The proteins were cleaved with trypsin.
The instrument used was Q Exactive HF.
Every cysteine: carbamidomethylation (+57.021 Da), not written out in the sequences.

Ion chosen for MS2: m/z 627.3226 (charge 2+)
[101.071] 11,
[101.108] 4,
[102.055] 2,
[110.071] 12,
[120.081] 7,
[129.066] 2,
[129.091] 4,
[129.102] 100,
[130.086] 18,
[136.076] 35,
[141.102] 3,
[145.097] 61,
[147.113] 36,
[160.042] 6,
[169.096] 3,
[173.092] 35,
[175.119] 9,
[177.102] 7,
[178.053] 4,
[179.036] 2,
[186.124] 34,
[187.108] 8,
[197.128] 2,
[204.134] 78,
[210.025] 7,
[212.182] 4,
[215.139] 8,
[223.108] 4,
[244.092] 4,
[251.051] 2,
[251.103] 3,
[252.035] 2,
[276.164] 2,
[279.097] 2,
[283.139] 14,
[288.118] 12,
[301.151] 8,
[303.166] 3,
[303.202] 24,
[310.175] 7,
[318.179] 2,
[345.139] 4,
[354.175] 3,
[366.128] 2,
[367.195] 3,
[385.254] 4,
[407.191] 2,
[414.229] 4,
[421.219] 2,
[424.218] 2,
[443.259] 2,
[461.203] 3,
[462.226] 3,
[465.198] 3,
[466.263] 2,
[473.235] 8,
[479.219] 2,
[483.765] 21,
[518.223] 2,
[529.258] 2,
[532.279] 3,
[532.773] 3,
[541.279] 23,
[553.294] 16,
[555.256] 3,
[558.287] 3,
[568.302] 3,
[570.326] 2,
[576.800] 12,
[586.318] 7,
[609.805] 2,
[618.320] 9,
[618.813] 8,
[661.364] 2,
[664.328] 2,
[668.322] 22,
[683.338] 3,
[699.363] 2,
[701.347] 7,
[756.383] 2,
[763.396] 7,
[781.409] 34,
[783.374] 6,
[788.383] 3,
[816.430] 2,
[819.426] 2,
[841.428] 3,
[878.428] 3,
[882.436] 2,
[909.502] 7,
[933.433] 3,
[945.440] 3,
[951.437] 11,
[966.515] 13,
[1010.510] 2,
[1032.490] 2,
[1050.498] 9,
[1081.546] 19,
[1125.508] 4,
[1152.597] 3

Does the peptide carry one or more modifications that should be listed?
No reportable modification.

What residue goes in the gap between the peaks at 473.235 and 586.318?
A gap of 113.083 fits leucine or isoleucine (L/I), residue mass 113.084.

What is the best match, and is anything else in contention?
TADGKLDSYVGK, 0.99

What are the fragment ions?
- y1-H2O, 129.102
- y2, 204.134
- a2, 145.097
- y1, 147.113
- imm(Y), 136.076
- b2, 173.092
- y7, 781.409
- y2-H2O, 186.124
- y3, 303.202
- y10²⁺, 541.279
- y6, 668.322
- y9²⁺, 483.765
- y10, 1081.546
- y1-NH3, 130.086
- y5, 553.294
- y9, 966.515
- b3, 288.118
- y11²⁺, 576.800
- b9, 951.437
- b10, 1050.498
- precursor-H2O²⁺, 618.320
- b5, 473.235
- precursor-NH3²⁺, 618.813
- int(DGK), 301.151
- y2-NH3, 187.108
- y7-H2O, 763.396
- b7, 701.347
- b6, 586.318
- y8, 909.502
- int(ADG), 244.092
- imm(K), 101.108
- int(SY-CO), 223.108
- b4, 345.139
- b9-H2O, 933.433
- int(SY), 251.103
- b8, 788.383
- y10-H2O²⁺, 532.279
- b6-H2O, 568.302
- y11, 1152.597
- b7-H2O, 683.338
- y10-NH3²⁺, 532.773
- int(DSYV), 465.198
- y4, 466.263
- int(SYVG), 407.191
- b10-H2O, 1032.490
- int(DSY), 366.128

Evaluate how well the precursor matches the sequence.
Taking 627.3222 as the calculated m/z, the error equals +0.6 ppm.

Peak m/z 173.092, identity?
m/z: 173.092 | Ion: b2 | Description: the first 2 residues (TA), charge 1+